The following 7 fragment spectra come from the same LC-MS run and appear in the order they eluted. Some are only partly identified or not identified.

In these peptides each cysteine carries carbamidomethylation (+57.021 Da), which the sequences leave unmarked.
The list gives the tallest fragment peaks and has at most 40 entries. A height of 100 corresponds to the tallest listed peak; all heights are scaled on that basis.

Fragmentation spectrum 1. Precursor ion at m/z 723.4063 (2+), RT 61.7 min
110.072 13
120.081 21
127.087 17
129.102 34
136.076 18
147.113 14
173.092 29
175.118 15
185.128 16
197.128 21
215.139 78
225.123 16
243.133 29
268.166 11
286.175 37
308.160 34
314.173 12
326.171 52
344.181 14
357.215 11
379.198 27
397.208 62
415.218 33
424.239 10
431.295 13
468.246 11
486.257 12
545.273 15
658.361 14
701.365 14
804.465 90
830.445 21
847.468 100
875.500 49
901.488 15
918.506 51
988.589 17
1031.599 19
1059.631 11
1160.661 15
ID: EITALAPSTMK[+43.0058]IK, good, 90%
Calculated monoisotopic mass: 1444.7960 Da
Residues whose order the peaks leave open: E1-I2, P7-M10, K11-I12
Annotated peaks:
110.072 13 ?
120.081 21 ?
127.087 17 ?
129.102 34 y1-H2O
136.076 18 ?
147.113 14 y1
173.092 29 TA internal
175.118 15 ?
185.128 16 AL internal
197.128 21 ?
215.139 78 a2
225.123 16 b2-H2O
243.133 29 b2
268.166 11 ITA-H2O internal
286.175 37 ITA internal
308.160 34 ?
314.173 12 ?
326.171 52 b3-H2O
344.181 14 b3
357.215 11 TALA internal
379.198 27 ?
397.208 62 b4-H2O
415.218 33 b4
424.239 10 y7 2+
431.295 13 y3
468.246 11 ?
486.257 12 ?
545.273 15 ?
658.361 14 ?
701.365 14 PSTMK[+43.0058]I internal
804.465 90 ?
830.445 21 y7-NH3
847.468 100 y7
875.500 49 ?
901.488 15 y8-NH3
918.506 51 y8
988.589 17 ?
1031.599 19 y9
1059.631 11 ?
1160.661 15 ?

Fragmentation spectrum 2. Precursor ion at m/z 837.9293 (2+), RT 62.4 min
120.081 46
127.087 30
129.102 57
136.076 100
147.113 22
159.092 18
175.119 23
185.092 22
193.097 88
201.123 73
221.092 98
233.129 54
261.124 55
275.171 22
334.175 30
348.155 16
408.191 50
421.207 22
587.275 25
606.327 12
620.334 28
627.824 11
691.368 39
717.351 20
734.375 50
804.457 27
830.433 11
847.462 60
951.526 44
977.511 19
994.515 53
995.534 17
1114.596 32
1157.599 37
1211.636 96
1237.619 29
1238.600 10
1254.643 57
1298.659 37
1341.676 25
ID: GYISPYFINSSK[+43.0058]GAK, good, 90%
Calculated monoisotopic mass: 1673.8413 Da
Source protein: Heat shock protein 60 (DPMN_062056, A0A9D4HIY9)
Organism: Dreissena polymorpha
Residues whose order the peaks leave open: G1-Y2, Y6-F7, S10-K12, G13-A14
Annotated peaks:
120.081 46 immonium F
127.087 30 ?
129.102 57 y1-H2O
136.076 100 immonium Y
147.113 22 y1
159.092 18 ?
175.119 23 ?
185.092 22 SP internal
193.097 88 a2
201.123 73 y2-NH3
221.092 98 b2
233.129 54 PY-CO internal
261.124 55 PY internal
275.171 22 y3
334.175 30 b3
348.155 16 SPY internal
408.191 50 PYF internal
421.207 22 b4
587.275 25 ?
606.327 12 ?
620.334 28 y6
627.824 11 y11 2+
691.368 39 ?
717.351 20 y7-NH3
734.375 50 y7
804.457 27 ?
830.433 11 y8-NH3
847.462 60 y8
951.526 44 ?
977.511 19 y9-NH3
994.515 53 ?
995.534 17 ?
1114.596 32 ?
1157.599 37 y10
1211.636 96 ?
1237.619 29 y11-NH3
1238.600 10 ?
1254.643 57 y11
1298.659 37 ?
1341.676 25 y12

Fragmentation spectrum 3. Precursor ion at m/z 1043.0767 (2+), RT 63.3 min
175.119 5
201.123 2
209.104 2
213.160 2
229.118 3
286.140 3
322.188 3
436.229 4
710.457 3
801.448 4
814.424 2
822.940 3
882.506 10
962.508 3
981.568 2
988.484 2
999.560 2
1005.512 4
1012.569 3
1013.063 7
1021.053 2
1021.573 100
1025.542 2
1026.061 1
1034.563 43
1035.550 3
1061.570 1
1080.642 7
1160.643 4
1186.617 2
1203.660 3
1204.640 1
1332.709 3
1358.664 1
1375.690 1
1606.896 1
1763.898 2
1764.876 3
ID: IVVELRGDVVPK[+43.0058]TAENFR, good, 85%
Calculated monoisotopic mass: 2084.1378 Da
Residues whose order the peaks leave open: I1-V2, V3-E4, L5-R6, G7-D8, P11-E15
Annotated peaks:
175.119 5 y1
201.123 2 ?
209.104 2 ?
213.160 2 b2
229.118 3 ?
286.140 3 ?
322.188 3 y2
436.229 4 y3
710.457 3 b6
801.448 4 ?
814.424 2 y14-NH3 2+
822.940 3 y14 2+
882.506 10 b8
962.508 3 ?
981.568 2 b9
988.484 2 y8-NH3
999.560 2 ?
1005.512 4 y8
1012.569 3 ?
1013.063 7 ?
1021.053 2 ?
1021.573 100 ?
1025.542 2 ?
1026.061 1 ?
1034.563 43 precursor-NH3 2+
1035.550 3 ?
1061.570 1 ?
1080.642 7 b10
1160.643 4 ?
1186.617 2 y10-NH3
1203.660 3 ?
1204.640 1 ?
1332.709 3 ?
1358.664 1 y12-NH3
1375.690 1 y12
1606.896 1 ?
1763.898 2 ?
1764.876 3 ?

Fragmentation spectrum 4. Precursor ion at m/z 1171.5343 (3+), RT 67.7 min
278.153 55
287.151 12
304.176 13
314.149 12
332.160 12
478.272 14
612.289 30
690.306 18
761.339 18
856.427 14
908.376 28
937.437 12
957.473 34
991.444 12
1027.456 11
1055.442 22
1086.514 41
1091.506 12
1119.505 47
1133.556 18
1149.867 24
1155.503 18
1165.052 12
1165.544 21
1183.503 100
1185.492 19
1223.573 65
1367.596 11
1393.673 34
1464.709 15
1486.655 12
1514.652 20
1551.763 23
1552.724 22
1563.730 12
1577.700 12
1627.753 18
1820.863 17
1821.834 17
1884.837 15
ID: FRCPESMFQPSFLGM[+15.9949]ESAGIHETTYNSIMK at M+1, firm, 99%
Calculated monoisotopic mass: 3510.5717 Da
Source protein: Actin (DPMN_146333, A0A9D4F5N1)
Organism: Dreissena polymorpha
Residues whose order the peaks leave open: F1-R2, C3-E5, S6-M7, P10-S11, G14-E16, G19-I20, T24-N26, S27-I28, M29-K30
Annotated peaks:
278.153 55 y2
287.151 12 b2-NH3
304.176 13 b2
314.149 12 PSF-H2O internal
332.160 12 PSF internal
478.272 14 y4
612.289 30 y10 2+
690.306 18 b5
761.339 18 ?
856.427 14 y7
908.376 28 b7
937.437 12 ?
957.473 34 y8
991.444 12 ?
1027.456 11 a8
1055.442 22 b8
1086.514 41 y9
1091.506 12 ?
1119.505 47 ?
1133.556 18 ?
1149.867 24 precursor-CH4SO 3+
1155.503 18 a9
1165.052 12 y21 2+
1165.544 21 precursor-NH3 3+
1183.503 100 b9
1185.492 19 ?
1223.573 65 y10
1367.596 11 b11
1393.673 34 y12
1464.709 15 y13
1486.655 12 a12
1514.652 20 b12
1551.763 23 y14
1552.724 22 ?
1563.730 12 ?
1577.700 12 ?
1627.753 18 b13
1820.863 17 ?
1821.834 17 ?
1884.837 15 y17

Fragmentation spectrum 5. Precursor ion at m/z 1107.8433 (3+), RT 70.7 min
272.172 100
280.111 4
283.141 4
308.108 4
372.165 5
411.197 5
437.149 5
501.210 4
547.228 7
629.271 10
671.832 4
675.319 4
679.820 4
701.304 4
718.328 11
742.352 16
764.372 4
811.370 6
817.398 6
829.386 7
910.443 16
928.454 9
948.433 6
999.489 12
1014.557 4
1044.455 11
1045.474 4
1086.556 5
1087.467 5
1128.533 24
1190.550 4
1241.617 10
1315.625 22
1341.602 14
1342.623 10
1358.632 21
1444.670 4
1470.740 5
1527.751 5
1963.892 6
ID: AYHEQLSVAEITNACFEPANQMVK[+43.0058]CDPR, good, 90%
Calculated monoisotopic mass: 3320.5013 Da
Residues whose order the peaks leave open: A1-H3, N13-A14, C15-E17, P18-A19, N20-Q21, C25-D26, P27-R28
Annotated peaks:
272.172 100 y2
280.111 4 CF-CO internal
283.141 4 PAN internal
308.108 4 CF internal
372.165 5 b3
411.197 5 PANQ internal
437.149 5 CFE internal
501.210 4 b4
547.228 7 y4
629.271 10 b5
671.832 4 b12 2+
675.319 4 ?
679.820 4 y11 2+
701.304 4 y5-NH3
718.328 11 y5
742.352 16 b6
764.372 4 b14 2+
811.370 6 b7-H2O
817.398 6 y6
829.386 7 b7
910.443 16 b8-H2O
928.454 9 b8
948.433 6 y7
999.489 12 b9
1014.557 4 ?
1044.455 11 ?
1045.474 4 ?
1086.556 5 ?
1087.467 5 ?
1128.533 24 b10
1190.550 4 y9
1241.617 10 b11
1315.625 22 ?
1341.602 14 y11-NH3
1342.623 10 ?
1358.632 21 y11
1444.670 4 ?
1470.740 5 ?
1527.751 5 b14
1963.892 6 b17

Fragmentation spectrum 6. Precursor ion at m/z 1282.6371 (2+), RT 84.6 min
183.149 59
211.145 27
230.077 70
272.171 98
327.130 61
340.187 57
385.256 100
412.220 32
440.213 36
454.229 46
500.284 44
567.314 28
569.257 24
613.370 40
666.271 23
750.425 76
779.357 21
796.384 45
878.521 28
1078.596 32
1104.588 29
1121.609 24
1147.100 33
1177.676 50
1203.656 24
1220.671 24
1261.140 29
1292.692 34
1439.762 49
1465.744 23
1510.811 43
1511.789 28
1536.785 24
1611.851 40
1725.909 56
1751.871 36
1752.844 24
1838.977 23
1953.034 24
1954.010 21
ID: unassigned

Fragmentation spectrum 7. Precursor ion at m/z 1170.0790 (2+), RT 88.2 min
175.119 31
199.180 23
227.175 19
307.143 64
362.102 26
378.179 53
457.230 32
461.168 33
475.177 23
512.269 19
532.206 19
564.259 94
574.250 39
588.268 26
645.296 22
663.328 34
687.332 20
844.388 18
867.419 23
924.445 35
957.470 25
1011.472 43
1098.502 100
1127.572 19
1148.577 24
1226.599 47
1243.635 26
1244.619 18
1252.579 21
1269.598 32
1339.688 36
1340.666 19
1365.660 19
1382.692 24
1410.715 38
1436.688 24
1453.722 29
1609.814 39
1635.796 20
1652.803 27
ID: LIDDMVAQALK[+43.0058]SSGGFVWACK, good, 90%
Calculated monoisotopic mass: 2338.1450 Da
Source protein: Isocitrate dehydrogenase [NADP] (DPMN_020982, A0A9D4NM55)
Organism: Dreissena polymorpha
Residues whose order the peaks leave open: A7-Q8, G15-F16, C20-K21
Annotated peaks:
175.119 31 ?
199.180 23 a2
227.175 19 b2
307.143 64 y2
362.102 26 DDM internal
378.179 53 y3
457.230 32 b4
461.168 33 DDMV internal
475.177 23 ?
512.269 19 ?
532.206 19 ?
564.259 94 y4
574.250 39 ?
588.268 26 b5
645.296 22 ?
663.328 34 y5
687.332 20 b6
844.388 18 ?
867.419 23 y7
924.445 35 y8
957.470 25 b9
1011.472 43 y9
1098.502 100 y10
1127.572 19 ?
1148.577 24 ?
1226.599 47 ?
1243.635 26 ?
1244.619 18 ?
1252.579 21 y11-NH3
1269.598 32 y11
1339.688 36 ?
1340.666 19 ?
1365.660 19 y12-NH3
1382.692 24 y12
1410.715 38 ?
1436.688 24 y13-NH3
1453.722 29 y13
1609.814 39 ?
1635.796 20 y15-NH3
1652.803 27 ?

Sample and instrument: Sample: Dreissena polymorpha. Proteogenomic study of zebra mussel hemolymph combining RNA-seq-derived protein databases with shotgun proteomics to discover immune proteins in hemocytes and plasma. Four hemolymph-derived protein samples were analysed. Proteins run briefly into SDS-PAGE, excised as a single band, trypsin digested; peptides analysed by LC-MS/MS on a Q Exactive HF. Proteolysis was carried out with trypsin.